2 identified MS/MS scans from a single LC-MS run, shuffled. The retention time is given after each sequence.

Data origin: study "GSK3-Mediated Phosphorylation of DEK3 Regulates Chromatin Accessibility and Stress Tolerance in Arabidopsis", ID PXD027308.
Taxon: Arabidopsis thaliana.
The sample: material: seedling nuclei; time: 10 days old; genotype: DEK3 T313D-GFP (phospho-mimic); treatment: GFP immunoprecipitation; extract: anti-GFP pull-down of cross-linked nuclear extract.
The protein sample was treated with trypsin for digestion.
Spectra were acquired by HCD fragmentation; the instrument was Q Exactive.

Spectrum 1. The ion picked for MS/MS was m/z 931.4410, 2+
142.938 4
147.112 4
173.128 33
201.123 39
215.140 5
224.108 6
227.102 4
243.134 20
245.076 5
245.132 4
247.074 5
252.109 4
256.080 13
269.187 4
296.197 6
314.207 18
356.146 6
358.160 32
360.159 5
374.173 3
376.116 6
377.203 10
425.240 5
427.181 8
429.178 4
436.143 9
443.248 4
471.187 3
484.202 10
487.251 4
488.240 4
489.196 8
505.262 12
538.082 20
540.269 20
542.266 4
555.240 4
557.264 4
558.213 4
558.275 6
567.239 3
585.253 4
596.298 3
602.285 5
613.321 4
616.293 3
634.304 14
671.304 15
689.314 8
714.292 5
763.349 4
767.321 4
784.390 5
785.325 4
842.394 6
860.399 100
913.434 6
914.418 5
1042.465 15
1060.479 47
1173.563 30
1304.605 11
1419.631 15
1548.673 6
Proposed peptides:
  SILEDMLEAPEEQTEK [99%]
Assignments:
  147.112 y1
  173.128 a2
  201.123 b2
  215.140 internal LE-CO
  227.102 internal PE
  243.134 internal LE
  245.076 internal ED
  245.132 internal ML
  247.074 internal DM
  296.197 b3-H2O
  314.207 b3
  356.146 internal PEE
  358.160 internal LED
  360.159 internal DML
  374.173 internal MLE
  376.116 internal EDM
  377.203 y3
  425.240 b4-H2O
  427.181 internal EAPE
  443.248 b4
  484.202 internal PEEQ
  487.251 y4-H2O
  488.240 y4-NH3
  505.262 y4
  540.269 b5-H2O
  558.275 b5
  585.253 internal PEEQT
  616.293 y5-H2O
  634.304 y5
  671.304 b6-H2O
  689.314 b6
  714.292 internal PEEQTE
  763.349 y6
  784.390 b7-H2O
  842.394 y7-H2O
  860.399 y7
  913.434 b8-H2O
  914.418 y8-NH3
  1042.465 y9-H2O
  1060.479 y9
  1173.563 y10
  1304.605 y11
  1419.631 y12
  1548.673 y13
tR = 155.4 min

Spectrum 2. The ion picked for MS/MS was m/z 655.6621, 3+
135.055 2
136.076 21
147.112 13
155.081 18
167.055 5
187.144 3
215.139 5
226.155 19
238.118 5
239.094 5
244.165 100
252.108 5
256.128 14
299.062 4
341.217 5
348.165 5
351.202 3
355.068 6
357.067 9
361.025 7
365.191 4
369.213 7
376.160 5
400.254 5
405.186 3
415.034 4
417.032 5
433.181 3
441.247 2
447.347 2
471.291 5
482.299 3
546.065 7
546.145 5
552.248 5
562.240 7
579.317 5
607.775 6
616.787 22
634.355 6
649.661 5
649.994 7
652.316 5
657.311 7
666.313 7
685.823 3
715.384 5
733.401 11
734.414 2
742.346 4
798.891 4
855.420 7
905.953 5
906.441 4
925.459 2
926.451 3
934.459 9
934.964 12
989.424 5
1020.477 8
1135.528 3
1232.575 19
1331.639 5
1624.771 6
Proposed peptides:
  PGTLINHPDGDDVYAGVPK [99%]
Assignments:
  136.076 imm. Y
  147.112 y1
  155.081 b2
  187.144 internal TL-CO
  215.139 internal TL
  226.155 y2-H2O
  238.118 b3-H2O
  244.165 y2
  252.108 internal NH
  256.128 b3
  341.217 a4
  351.202 b4-H2O
  365.191 internal INH
  369.213 b4
  400.254 y4
  471.291 y5
  482.299 b5
  579.317 b6-NH3
  607.775 b12-H2O^2
  616.787 b12^2
  634.355 y6
  649.661 precursor-H2O^3
  649.994 precursor-NH3^3
  657.311 b13-H2O^2
  666.313 b13^2
  715.384 b7-H2O
  733.401 b7
  742.346 y14^2
  798.891 y15^2
  855.420 y16^2
  905.953 y17^2
  925.459 y18-H2O^2
  934.459 y18^2
  934.964 y18^2+i
  1135.528 y11
  1331.639 b13
tR = 91.1 min